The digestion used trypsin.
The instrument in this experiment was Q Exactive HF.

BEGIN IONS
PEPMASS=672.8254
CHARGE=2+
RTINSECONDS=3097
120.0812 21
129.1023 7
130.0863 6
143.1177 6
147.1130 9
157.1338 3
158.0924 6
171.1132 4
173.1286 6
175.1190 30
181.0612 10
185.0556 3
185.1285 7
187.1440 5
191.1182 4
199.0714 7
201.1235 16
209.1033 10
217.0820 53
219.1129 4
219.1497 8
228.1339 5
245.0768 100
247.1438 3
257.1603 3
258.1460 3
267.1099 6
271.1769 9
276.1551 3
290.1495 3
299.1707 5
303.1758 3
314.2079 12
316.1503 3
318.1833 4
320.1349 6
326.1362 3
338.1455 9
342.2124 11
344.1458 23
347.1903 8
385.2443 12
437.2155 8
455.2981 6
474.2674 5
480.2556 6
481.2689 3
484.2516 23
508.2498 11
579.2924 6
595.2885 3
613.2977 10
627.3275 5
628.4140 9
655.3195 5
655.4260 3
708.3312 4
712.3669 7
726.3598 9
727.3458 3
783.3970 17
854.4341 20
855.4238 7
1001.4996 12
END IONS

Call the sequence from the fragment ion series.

At charge 2+, a precursor m/z of 672.8254 gives a neutral mass of 1343.636 Da.

y ions, from the C-terminus, starting at water plus a proton (19.018):
y1 147.1130: +128.0952 = K
y2 276.1551: +129.0421 = E
y3 347.1903: +71.0352 = A
y4 484.2516: +137.0613 = H
y5 613.2977: +129.0461 = E
y6 712.3669: +99.0692 = V
y7 783.3970: +71.0301 = A
y8 854.4341: +71.0371 = A
y9 1001.4996: +147.0655 = F
Last y ion to whole peptide (MH+): 343.14 = a stretch of undetermined residues

b series, N-terminal end first, starting from the mass of a proton (1.007):
b2 245.0768: +244.0695 = possibly D + E, or M(+15.99) + P
b3 344.1458: +99.0690 = V

What the steps support is (244.0695 Da)VFAAVEHAEK; they leave the rest open.

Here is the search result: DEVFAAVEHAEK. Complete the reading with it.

244.0695 Da is DE, whose residues add up to 244.070.
Whole peptide: calculated 1343.636 Da, measured 1343.636.

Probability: 99%
Peaks accounted for: 147.1130 [y1] | 276.1551 [y2] | 347.1903 [y3] | 484.2516 [y4] | 613.2977 [y5] | 712.3669 [y6] | 783.3970 [y7] | 854.4341 [y8] | 1001.4996 [y9] | 245.0768 [b2] | 344.1458 [b3] | 129.1023 [y1-H2O] | 130.0863 [y1-NH3] | 258.1460 [y2-H2O] | 595.2885 [y5-H2O] | 326.1362 [b3-H2O] | 217.0820 [a2] | 316.1503 [a3] | 143.1177 [internal AV-CO] | 171.1132 [internal AV] | 191.1182 [internal FA-CO] | 209.1033 [internal HA] | 219.1129 [internal FA] | 219.1497 [internal VF-CO] | 247.1438 [internal VF] | 267.1099 [internal EH] | 290.1495 [internal FAA] | 318.1833 [internal VFA] | 320.1349 [internal EHA-H2O] | 338.1455 [internal EHA] | 437.2155 [internal AVEH] | 120.0812 [immonium F]